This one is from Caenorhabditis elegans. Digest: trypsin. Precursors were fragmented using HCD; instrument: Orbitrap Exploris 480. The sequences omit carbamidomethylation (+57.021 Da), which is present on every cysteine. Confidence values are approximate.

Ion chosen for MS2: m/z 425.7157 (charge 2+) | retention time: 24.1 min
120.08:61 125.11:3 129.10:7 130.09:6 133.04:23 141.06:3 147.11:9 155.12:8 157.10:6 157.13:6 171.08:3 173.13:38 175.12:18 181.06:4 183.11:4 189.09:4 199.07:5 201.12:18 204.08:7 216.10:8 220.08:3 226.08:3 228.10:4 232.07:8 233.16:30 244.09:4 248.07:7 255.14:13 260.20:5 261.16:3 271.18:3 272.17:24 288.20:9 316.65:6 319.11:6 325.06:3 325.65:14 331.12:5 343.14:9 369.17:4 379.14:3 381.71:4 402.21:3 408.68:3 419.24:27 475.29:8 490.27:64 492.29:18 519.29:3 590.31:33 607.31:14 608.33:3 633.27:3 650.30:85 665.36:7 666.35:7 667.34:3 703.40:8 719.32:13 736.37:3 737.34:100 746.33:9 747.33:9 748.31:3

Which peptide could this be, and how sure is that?
LSCAFPR
Estimated confidence: 0.99
Other candidates: none found

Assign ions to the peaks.
imm F = 120.08; imm C(cam) = 133.04; a2 = 173.13; y1 = 175.12; b2-H2O = 183.11; b2 = 201.12; internal-CA-CO = 204.08; internal-SC-CO = 220.08; internal-CA = 232.07; internal-SC = 248.07; y2-NH3 = 255.14; y2 = 272.17; internal-SCA = 319.11; y5 2+ = 325.65; b3-H2O = 343.14; y6 2+ = 369.17; internal-CAF = 379.14; y3-NH3 = 402.21; y3 = 419.24; y4 = 490.27; y5-NH3 = 633.27; y5 = 650.30; y6-H2O = 719.32; y6 = 737.34

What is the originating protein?
Protein FAM76A (CELE_K04F10.7, O44772), residues 77 to 83.

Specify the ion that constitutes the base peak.
m/z 737.34 corresponds to y6, i.e. the last 6 residues (SCAFPR), charge 1+.

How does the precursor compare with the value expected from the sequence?
The mass error is +0.2 ppm, as the calculated m/z is 425.7156.

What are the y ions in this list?
y1, y2, y3, y4, y5 and y6.